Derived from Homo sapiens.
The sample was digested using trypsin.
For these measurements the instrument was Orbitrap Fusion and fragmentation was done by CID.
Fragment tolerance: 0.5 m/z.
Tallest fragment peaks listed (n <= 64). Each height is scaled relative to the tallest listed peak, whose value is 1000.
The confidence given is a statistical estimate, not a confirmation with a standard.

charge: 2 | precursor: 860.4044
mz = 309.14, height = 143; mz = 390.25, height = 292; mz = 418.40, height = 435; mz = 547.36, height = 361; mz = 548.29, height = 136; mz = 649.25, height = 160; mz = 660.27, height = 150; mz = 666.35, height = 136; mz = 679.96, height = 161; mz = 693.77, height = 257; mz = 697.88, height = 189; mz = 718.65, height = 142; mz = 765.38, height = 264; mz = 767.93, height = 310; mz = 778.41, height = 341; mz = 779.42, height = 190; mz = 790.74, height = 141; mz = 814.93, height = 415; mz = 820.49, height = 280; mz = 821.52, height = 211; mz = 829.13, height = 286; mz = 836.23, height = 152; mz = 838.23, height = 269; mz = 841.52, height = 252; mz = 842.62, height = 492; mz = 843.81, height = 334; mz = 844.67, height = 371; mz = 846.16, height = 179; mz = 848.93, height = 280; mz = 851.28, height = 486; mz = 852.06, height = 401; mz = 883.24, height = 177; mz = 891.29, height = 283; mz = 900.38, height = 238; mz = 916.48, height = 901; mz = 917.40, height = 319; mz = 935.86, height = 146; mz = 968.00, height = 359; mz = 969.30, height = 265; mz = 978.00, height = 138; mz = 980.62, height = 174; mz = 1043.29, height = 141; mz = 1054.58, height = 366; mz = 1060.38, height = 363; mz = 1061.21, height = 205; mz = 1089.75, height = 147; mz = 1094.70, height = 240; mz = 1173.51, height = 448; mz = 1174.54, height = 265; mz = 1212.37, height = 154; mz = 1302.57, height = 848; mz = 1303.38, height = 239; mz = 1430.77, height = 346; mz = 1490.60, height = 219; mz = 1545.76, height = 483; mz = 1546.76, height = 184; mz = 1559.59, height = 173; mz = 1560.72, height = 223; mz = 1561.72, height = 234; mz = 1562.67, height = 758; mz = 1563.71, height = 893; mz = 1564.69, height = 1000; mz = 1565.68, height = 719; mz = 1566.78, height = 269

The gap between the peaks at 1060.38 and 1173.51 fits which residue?
gap=113.13; residue=leucine or isoleucine (L/I); residue mass=113.08

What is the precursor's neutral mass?
It is 1718.794 Da, since (m/z − 1.00728) × 2 gives that value.

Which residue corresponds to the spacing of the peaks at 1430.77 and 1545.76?
A gap of 114.99 fits aspartate (D), residue mass 115.03.

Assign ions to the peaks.
y5 at 666.35 | y7 +AY at 900.38 | y8 +C[Carbamidomethyl] at 1060.38 | y9 +L at 1173.51 | y10 +E at 1302.57 | b1 +[TMTpro]-I at 418.40 | b2 +E at 547.36 | b4 +LC[Carbamidomethyl] at 820.49 | b6 +AY at 1054.58 | b9 +SC[Carbamidomethyl]E at 1430.77 | b10 +D at 1545.76 | y5-NH3 at 649.25 | a1 at 390.25 | prec-H2O 2+ at 851.28 | b2 iso1 at 548.29 | y8 iso1 at 1061.21 | y9 iso1 at 1174.54 | y10 iso1 at 1303.38 | b10 iso1 at 1546.76

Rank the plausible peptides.
1) [TMTpro]-IELC[Carbamidomethyl]AYSC[Carbamidomethyl]EDR (confidence 0.99)

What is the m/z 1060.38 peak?
The identity of the m/z 1060.38 peak is y8: the last 8 residues (CAYSCEDR), charge 1+.

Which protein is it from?
NEDD4-binding protein 2 (N4BP2, Q86UW6), residues 594 to 604.

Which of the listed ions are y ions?
y5, y7, y8, y9 and y10.

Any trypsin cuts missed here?
None present.